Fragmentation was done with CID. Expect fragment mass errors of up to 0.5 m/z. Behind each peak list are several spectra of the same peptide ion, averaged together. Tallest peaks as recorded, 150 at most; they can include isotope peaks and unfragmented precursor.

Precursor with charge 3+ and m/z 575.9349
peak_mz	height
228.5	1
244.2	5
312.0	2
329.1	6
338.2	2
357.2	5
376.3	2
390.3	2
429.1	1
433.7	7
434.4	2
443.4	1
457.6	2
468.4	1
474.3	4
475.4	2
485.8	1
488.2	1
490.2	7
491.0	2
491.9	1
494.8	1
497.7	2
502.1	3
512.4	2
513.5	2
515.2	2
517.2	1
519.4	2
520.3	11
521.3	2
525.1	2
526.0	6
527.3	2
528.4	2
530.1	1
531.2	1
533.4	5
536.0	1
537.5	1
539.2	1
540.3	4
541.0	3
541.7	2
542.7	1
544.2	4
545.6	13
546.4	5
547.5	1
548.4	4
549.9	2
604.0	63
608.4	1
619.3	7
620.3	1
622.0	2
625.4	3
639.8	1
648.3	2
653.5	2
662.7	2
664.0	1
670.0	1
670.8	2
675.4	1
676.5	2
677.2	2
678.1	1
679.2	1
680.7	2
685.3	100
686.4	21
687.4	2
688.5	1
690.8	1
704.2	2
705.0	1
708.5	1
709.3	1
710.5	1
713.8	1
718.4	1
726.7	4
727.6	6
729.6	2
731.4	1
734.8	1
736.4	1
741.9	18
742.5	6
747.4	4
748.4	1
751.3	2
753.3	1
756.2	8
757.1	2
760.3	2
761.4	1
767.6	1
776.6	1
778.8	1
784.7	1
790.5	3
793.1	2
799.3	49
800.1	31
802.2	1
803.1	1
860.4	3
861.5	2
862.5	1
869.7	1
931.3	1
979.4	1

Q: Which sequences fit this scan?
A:
* GADLYVQIDM(ox)HEYR (prob. 98%)

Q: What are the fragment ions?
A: 244.2 b3, 338.2 y2, 357.2 b4, 433.7 y6++, 490.2 y7++, 520.3 b5, 521.3 b5 iso1, 545.6 y8-H2O++ or y8-NH3++, 604.0 y9++, 619.3 b6, 620.3 b6 iso1, 685.3 y10++, 741.9 y11++, 747.4 b7, 748.4 b7 iso1, 799.3 y12++, 860.4 b8, 861.5 b8 iso1